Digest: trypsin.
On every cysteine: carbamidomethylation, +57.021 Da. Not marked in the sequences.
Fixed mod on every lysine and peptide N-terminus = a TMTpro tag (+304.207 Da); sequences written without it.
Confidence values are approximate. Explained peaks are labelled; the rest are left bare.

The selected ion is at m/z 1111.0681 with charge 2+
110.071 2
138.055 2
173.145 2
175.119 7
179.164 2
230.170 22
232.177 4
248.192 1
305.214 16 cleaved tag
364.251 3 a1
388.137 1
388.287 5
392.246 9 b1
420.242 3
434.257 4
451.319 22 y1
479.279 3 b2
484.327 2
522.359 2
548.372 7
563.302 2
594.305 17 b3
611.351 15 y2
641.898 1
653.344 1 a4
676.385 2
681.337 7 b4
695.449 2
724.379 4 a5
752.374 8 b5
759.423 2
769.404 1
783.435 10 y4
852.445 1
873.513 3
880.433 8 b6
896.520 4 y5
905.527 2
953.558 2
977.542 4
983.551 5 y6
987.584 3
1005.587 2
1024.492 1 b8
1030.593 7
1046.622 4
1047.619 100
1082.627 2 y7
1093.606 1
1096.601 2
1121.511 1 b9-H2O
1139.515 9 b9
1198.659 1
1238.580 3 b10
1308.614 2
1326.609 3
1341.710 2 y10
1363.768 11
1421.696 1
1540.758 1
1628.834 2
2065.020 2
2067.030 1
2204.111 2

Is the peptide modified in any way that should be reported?
No modifications to list.

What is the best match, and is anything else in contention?
#1 SSDSAQGSDVSLTACK: 99%